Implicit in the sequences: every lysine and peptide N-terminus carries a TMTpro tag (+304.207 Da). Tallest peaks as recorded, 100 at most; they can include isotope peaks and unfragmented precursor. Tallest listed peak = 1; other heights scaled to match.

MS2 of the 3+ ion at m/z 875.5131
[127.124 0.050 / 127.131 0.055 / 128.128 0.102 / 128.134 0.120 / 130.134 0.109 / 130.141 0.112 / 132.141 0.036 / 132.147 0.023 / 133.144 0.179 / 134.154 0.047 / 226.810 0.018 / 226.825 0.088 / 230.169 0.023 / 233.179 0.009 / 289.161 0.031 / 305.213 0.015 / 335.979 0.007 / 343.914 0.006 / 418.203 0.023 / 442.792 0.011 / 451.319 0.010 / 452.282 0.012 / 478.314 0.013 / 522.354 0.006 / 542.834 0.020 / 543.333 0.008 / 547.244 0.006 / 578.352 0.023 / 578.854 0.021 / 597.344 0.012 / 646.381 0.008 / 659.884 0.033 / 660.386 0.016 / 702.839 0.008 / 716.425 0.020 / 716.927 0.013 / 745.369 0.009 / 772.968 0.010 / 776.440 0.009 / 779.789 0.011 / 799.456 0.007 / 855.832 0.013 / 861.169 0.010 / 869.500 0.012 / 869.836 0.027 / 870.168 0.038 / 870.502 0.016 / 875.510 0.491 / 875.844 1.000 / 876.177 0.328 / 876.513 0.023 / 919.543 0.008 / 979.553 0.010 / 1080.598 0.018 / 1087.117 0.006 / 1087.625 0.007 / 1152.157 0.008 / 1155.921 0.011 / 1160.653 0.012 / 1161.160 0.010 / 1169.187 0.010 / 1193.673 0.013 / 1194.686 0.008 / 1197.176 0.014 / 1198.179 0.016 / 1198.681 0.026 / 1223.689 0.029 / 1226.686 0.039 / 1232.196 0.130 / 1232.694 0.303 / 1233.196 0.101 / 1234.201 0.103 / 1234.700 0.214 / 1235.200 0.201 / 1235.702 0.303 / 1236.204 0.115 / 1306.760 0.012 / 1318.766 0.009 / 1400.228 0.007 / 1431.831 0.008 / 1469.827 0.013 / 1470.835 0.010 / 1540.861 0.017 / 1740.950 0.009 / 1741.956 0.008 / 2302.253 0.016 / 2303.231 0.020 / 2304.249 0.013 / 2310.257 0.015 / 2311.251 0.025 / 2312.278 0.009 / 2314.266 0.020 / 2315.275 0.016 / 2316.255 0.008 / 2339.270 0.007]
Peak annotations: reporter ion 127.124 | reporter ion 127.131 | reporter ion 128.128 | reporter ion 128.134 | reporter ion 130.134 | reporter ion 130.141 | reporter ion 132.141 | reporter ion 132.147 | reporter ion 133.144 | reporter ion 134.154 | y3 289.161 | tag ion 305.213 | y4 418.203 | b2(2+) 442.792 | b1 452.282 | b3(2+) 478.314 | b4(2+) 542.834 | b4(2+) isotope 543.333 | y5 547.244 | b5(2+) 578.352 | b5(2+) isotope 578.854 | y8(2+) 597.344 | b6(2+) 659.884 | b6(2+) isotope 660.386 | b7(2+) 716.425 | b7(2+) isotope 716.927 | b8(2+) 772.968 | precursor-H2O(3+) 869.500 | precursor-NH3(3+) 869.836 | precursor-NH3(3+) isotope 870.168 | precursor-NH3(3+) 2nd isotope 870.502 | precursor(3+) 875.510 | precursor(3+) isotope 875.844 | precursor(3+) 2nd isotope 876.177 | precursor(3+) 3rd isotope 876.513 | y6 979.553 | y7 1080.598 | y14(2+) 1087.117 | y14(2+) isotope 1087.625 | y8 1193.673 | y8 isotope 1194.686 | y9 1306.760 | b6 1318.766 | b7 1431.831 | y10 1469.827 | y10 isotope 1470.835 | y11 1540.861 | y13 1740.950 | y13 isotope 1741.956
Likeliest peptide: FKAEAYILTKEEGGR
Estimated confidence: 99%
Calculated monoisotopic mass: 2623.5155 Da
Share of listed intensity explained: 61%
Bonds covered: 12 of 14
Source protein: Elongation factor Tu (tuf, Q6MJ00)
Protein's organism: Bdellovibrio bacteriovorus
Observed mass: 2623.517 Da
Order not shown by the fragments: G13-R15

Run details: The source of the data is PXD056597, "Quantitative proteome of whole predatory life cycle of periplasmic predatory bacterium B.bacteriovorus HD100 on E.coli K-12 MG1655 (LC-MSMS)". This sample is of Bdellovibrio bacteriovorus HD100 origin. Sample conditions: strain: HD100 and K-12 MG1655; material: cell pellet; genotype: wild type; medium: Ca/HEPES buffer. Protein cleavage by trypsin. Data acquired on Orbitrap Fusion Lumos.